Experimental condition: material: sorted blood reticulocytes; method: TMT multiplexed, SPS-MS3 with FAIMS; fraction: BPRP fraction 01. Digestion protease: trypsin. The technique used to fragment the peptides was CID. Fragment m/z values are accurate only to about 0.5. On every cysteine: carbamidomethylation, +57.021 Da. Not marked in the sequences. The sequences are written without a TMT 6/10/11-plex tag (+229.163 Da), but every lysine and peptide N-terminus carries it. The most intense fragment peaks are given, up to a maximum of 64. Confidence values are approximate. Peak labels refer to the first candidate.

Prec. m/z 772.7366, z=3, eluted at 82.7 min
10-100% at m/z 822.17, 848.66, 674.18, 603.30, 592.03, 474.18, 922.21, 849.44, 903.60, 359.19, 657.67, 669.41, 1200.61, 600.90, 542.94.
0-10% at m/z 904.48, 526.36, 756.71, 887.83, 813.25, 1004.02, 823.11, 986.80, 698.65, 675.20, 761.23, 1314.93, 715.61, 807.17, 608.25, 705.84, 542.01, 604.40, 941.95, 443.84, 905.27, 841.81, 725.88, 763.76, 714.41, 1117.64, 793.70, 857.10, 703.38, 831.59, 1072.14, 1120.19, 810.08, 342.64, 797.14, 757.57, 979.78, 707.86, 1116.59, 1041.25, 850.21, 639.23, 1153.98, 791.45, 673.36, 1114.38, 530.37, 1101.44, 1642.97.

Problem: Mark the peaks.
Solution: {"359.19": "y3 +PSR", "474.18": "y4 +D", "603.30": "y5 +E", "674.18": "y6 +A", "1116.59": "y10", "608.25": "y11^2 +V", "707.86": "y13^2 +PT", "669.41": "b3 +YYI", "903.60": "b5 +SF", "1101.44": "b7 +PT", "1200.61": "b8 +V", "600.90": "b8^2", "657.67": "b9^2 +L", "1642.97": "b12 +DIT", "822.17": "b12^2", "922.21": "b14^2 +AE", "705.84": "b10-H2O^2", "813.25": "b12-H2O^2", "848.66": "b13-H2O^2", "604.40": "y5 M+1", "675.20": "y6 M+1", "904.48": "b5 M+1"}

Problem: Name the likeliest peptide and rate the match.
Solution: YYISFPTVLDITAEDPSR
How sure: 0.99

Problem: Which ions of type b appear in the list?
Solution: b3, b5, b7, b8, b9, b12 and b14.